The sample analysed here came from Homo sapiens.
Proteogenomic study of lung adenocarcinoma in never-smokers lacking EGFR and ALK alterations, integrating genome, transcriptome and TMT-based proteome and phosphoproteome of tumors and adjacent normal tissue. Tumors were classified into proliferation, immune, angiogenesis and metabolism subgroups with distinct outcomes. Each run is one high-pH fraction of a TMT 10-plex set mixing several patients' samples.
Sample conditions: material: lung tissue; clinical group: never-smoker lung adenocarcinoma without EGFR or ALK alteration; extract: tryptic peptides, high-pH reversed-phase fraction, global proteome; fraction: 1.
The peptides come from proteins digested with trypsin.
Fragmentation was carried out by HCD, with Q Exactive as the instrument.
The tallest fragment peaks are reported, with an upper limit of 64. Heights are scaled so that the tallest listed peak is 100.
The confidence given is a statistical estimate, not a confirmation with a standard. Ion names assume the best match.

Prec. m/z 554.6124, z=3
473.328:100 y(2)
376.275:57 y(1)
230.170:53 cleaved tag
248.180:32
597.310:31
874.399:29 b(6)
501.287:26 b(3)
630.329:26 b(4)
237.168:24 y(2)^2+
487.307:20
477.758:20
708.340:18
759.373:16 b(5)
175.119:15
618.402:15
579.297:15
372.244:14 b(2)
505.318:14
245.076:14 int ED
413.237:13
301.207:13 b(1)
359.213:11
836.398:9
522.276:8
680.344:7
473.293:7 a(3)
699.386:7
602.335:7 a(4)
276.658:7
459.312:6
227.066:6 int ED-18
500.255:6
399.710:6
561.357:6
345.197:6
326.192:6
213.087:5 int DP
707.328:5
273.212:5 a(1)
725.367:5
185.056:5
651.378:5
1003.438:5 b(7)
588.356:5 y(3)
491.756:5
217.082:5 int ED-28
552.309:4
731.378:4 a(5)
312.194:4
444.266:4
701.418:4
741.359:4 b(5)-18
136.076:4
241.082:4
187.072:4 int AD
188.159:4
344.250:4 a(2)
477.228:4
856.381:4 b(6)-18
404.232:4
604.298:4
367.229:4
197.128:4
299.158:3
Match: [TMT6plex]-AAEEEDEADPK[TMT6plex], 99%
PTMs: a TMT 6/10/11-plex tag on the N-terminus and a TMT 6/10/11-plex tag on K11 | Formula: C64[13C]8H114N14[15N]2O28 | Bonds covered: 10 of 10 | Precursor neutral mass: 1660.815 Da | Residues the ladder does not order: none